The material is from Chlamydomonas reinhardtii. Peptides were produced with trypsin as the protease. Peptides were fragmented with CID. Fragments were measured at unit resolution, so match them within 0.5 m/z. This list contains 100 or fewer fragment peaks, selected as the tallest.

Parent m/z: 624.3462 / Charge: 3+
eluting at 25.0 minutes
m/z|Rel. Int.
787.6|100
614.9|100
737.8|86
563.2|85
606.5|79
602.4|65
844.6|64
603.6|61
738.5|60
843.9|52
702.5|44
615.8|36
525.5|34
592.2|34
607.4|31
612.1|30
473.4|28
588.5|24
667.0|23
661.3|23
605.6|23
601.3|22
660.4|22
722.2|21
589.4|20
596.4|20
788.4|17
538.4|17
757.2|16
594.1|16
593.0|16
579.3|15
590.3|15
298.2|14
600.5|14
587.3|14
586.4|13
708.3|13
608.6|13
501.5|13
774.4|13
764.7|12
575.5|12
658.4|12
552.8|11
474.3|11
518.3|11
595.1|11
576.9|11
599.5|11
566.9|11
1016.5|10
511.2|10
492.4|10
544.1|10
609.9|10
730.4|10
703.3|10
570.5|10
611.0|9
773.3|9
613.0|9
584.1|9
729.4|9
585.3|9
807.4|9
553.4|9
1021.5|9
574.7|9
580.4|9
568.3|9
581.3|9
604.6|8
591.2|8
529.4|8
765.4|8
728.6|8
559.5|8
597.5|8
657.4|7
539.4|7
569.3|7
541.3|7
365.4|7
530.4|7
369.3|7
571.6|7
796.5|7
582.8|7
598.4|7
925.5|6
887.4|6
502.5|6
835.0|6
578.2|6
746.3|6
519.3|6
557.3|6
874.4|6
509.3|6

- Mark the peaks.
    473.4 y4
  602.4 y5 +E
  730.4 y6 +K
  538.4 y9^2 +ESE
  667.0 y11^2 +KE
  702.5 y12^2 +A
  737.8 y13^2 +A
  787.6 y14^2 +V
  525.5 y14^3
  843.9 y15^2 +L
  563.2 y15^3
  298.2 b3 +ALL
  796.5 b8
  925.5 b9 +E
  835.0 y15-H2O^2
  369.3 a4
  474.3 y4 13C

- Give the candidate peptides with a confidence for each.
  ALLVAAKEESEKEAVQR
How sure: 99%

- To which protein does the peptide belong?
  Uncharacterized protein (CHLRE_11g482600v5, A0A2K3D8U2), residues 44 to 60.

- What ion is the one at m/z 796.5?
  Ion: b8. m/z: 796.5. Corresponds to the first 8 residues (ALLVAAKE), charge 1+.

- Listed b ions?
  b3, b8 and b9.

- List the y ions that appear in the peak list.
  y4, y5, y6, y9, y11, y12, y13, y14 and y15.